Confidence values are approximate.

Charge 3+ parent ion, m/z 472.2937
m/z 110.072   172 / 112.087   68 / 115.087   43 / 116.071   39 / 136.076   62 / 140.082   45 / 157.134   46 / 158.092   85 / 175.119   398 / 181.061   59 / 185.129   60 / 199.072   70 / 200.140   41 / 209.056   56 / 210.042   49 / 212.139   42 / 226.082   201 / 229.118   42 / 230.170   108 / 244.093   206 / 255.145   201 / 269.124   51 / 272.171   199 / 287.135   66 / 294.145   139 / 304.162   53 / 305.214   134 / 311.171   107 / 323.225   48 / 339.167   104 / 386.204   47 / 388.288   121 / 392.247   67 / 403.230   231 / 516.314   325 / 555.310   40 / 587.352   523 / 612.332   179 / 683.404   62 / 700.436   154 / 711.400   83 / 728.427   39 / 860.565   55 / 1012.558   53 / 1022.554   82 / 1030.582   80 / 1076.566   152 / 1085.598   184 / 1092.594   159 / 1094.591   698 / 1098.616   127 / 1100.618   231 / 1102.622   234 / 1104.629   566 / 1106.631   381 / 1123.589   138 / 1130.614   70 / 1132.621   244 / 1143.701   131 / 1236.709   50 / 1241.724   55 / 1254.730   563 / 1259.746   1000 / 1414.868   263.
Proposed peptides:
- (tmtpro)-SYGVK(tmtpro)PR: 85%
- anything else: 15%
Modifications: a TMTpro tag on the N-terminus and a TMTpro tag on K5 | Chemical formula: C52[13C]14H109N13[15N]4O16 | Theoretical neutral mass: 1413.8589 Da | Cleavages seen: 6 of 6 | Organism: Homo sapiens | Neutral mass: 1413.859 Da | Peptide ends: one end was not made by the enzyme
Fragment ions:
m/z 175.119: y1
m/z 272.171: y2
m/z 860.565: y5
m/z 392.247: b1
m/z 555.310: b2
m/z 612.332: b3
m/z 711.400: b4
m/z 1143.701: b5
m/z 158.092: y1-NH3
m/z 255.145: y2-NH3
m/z 683.404: a4
m/z 1414.868: prec
m/z 112.087: immonium R-NH3
m/z 136.076: immonium Y
m/z 305.214: intact tag

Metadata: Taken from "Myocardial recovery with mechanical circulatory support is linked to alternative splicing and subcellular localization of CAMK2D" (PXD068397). Species: Homo sapiens. Enzymatic digestion was performed using trypsin. Instrument | Q Exactive HF-X. Where isotope peaks gave a fragment's charge, it was converted to its singly charged m/z.